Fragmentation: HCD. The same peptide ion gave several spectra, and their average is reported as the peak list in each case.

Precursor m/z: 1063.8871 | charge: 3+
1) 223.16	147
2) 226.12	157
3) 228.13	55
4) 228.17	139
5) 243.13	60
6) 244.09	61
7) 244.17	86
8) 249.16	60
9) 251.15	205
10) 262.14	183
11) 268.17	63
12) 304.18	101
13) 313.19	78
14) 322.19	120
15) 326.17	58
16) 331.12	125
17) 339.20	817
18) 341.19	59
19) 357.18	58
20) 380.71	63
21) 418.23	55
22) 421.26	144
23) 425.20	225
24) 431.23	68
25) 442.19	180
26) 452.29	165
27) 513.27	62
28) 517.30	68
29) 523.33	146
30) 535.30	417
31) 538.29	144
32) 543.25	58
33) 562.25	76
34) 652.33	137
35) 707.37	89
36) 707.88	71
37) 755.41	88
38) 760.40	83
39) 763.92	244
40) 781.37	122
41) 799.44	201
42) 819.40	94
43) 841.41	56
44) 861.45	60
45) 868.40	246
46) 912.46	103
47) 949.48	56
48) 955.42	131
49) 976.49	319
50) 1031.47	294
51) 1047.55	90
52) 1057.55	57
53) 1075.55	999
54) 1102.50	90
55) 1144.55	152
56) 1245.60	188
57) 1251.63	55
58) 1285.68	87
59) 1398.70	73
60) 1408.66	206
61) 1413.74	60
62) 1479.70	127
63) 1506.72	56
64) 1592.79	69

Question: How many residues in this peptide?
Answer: 28 amino acid residues.

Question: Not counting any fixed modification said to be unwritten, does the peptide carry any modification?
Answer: No, there is none to report.

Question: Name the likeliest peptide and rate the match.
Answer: HIAVNPQTDVPLQLALAYTLYSENLYDK
Reliability: firm, 99%

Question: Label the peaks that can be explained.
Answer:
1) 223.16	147 a2
2) 226.12	157 internal-PQ
3) 228.13	55 internal-NL
4) 228.17	139 ?
5) 243.13	60 ?
6) 244.09	61 internal-EN
7) 244.17	86 ?
8) 249.16	60 ?
9) 251.15	205 b2
10) 262.14	183 y2
11) 268.17	63 ?
12) 304.18	101 b3-H2O
13) 313.19	78 internal-QLA
14) 322.19	120 b3
15) 326.17	58 ?
16) 331.12	125 internal-SEN
17) 339.20	817 internal-PLQ
18) 341.19	59 ?
19) 357.18	58 internal-ENL
20) 380.71	63 b7^2+
21) 418.23	55 ?
22) 421.26	144 b4
23) 425.20	225 y3
24) 431.23	68 b8^2+
25) 442.19	180 internal-PQTD
26) 452.29	165 internal-PLQL
27) 513.27	62 ?
28) 517.30	68 ?
29) 523.33	146 internal-PLQLA
30) 535.30	417 b5
31) 538.29	144 y4
32) 543.25	58 ?
33) 562.25	76 ?
34) 652.33	137 y5
35) 707.37	89 ?
36) 707.88	71 ?
37) 755.41	88 b14-NH3^2+
38) 760.40	83 b7
39) 763.92	244 b14^2+
40) 781.37	122 y6
41) 799.44	201 b15^2+
42) 819.40	94 ?
43) 841.41	56 ?
44) 861.45	60 b8
45) 868.40	246 y7
46) 912.46	103 ?
47) 949.48	56 ?
48) 955.42	131 ?
49) 976.49	319 b9
50) 1031.47	294 y8
51) 1047.55	90 a10
52) 1057.55	57 b10-H2O
53) 1075.55	999 b10
54) 1102.50	90 ?
55) 1144.55	152 y9
56) 1245.60	188 y10
57) 1251.63	55 ?
58) 1285.68	87 b12
59) 1398.70	73 ?
60) 1408.66	206 y11
61) 1413.74	60 b13
62) 1479.70	127 y12
63) 1506.72	56 ?
64) 1592.79	69 y13

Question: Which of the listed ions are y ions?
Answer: y2, y3, y4, y5, y6, y7, y8, y9, y10, y11, y12 and y13.

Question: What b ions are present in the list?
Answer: b2, b3, b4, b5, b7, b8, b9, b10, b12, b13, b14 and b15.

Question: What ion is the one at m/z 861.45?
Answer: m/z: 861.45 | Ion: b8 | Description: the first 8 residues (HIAVNPQT), charge 1+